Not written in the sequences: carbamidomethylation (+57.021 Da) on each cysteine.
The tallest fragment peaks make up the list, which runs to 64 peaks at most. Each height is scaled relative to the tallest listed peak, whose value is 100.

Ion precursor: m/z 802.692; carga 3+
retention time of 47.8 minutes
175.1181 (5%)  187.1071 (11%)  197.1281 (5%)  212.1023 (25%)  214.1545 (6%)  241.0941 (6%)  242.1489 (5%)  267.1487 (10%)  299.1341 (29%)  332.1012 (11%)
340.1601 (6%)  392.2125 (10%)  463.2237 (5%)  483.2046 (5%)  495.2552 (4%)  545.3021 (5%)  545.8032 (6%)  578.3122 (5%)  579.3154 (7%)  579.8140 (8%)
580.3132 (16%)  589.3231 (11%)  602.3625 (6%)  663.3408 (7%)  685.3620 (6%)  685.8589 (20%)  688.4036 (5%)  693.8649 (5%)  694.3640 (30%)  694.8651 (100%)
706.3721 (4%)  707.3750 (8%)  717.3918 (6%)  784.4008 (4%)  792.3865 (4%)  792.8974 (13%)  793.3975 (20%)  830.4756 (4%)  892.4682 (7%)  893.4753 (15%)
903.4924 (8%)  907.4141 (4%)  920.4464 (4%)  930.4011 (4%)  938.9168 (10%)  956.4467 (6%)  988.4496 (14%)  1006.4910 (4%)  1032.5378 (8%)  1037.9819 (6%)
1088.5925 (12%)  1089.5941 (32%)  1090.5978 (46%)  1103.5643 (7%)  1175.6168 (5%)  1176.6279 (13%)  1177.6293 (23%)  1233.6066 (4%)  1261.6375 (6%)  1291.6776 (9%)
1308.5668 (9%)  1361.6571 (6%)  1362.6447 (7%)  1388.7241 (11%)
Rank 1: NGCVVCNM(ox)GHSNTEIDINSLR (confidence 90%)
Modified residues: oxidation on M8
Intensity explained: 11%
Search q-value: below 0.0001
Order not fixed by the main ion series: N1-C3, C6-H10, S11-E14, I17-L20
Ion assignments:
175.1181 (5%)[y1]  187.1071 (11%)[unassigned]  197.1281 (5%)[unassigned]  212.1023 (25%)[unassigned]  214.1545 (6%)[unassigned]  241.0941 (6%)[unassigned]  242.1489 (5%)[unassigned]  267.1487 (10%)[unassigned]  299.1341 (29%)[unassigned]  332.1012 (11%)[b3]
340.1601 (6%)[unassigned]  392.2125 (10%)[unassigned]  463.2237 (5%)[unassigned]  483.2046 (5%)[unassigned]  495.2552 (4%)[unassigned]  545.3021 (5%)[unassigned]  545.8032 (6%)[unassigned]  578.3122 (5%)[unassigned]  579.3154 (7%)[unassigned]  579.8140 (8%)[unassigned]
580.3132 (16%)[unassigned]  589.3231 (11%)[unassigned]  602.3625 (6%)[y5]  663.3408 (7%)[unassigned]  685.3620 (6%)[unassigned]  685.8589 (20%)[unassigned]  688.4036 (5%)[unassigned]  693.8649 (5%)[unassigned]  694.3640 (30%)[unassigned]  694.8651 (100%)[unassigned]
706.3721 (4%)[unassigned]  707.3750 (8%)[unassigned]  717.3918 (6%)[y6]  784.4008 (4%)[unassigned]  792.3865 (4%)[unassigned]  792.8974 (13%)[unassigned]  793.3975 (20%)[unassigned]  830.4756 (4%)[y7]  892.4682 (7%)[unassigned]  893.4753 (15%)[unassigned]
903.4924 (8%)[unassigned]  907.4141 (4%)[unassigned]  920.4464 (4%)[unassigned]  930.4011 (4%)[y16-17^2]  938.9168 (10%)[y16^2]  956.4467 (6%)[y17-64^2]  988.4496 (14%)[y17^2]  1006.4910 (4%)[unassigned]  1032.5378 (8%)[unassigned]  1037.9819 (6%)[y18^2]
1088.5925 (12%)[unassigned]  1089.5941 (32%)[unassigned]  1090.5978 (46%)[unassigned]  1103.5643 (7%)[unassigned]  1175.6168 (5%)[unassigned]  1176.6279 (13%)[unassigned]  1177.6293 (23%)[unassigned]  1233.6066 (4%)[unassigned]  1261.6375 (6%)[y11]  1291.6776 (9%)[unassigned]
1308.5668 (9%)[unassigned]  1361.6571 (6%)[unassigned]  1362.6447 (7%)[unassigned]  1388.7241 (11%)[unassigned]

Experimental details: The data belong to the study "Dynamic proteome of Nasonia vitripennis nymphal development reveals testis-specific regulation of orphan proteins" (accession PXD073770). Taxonomy: Nasonia vitripennis. Digestion: trypsin. The measurements were made on Q Exactive HF.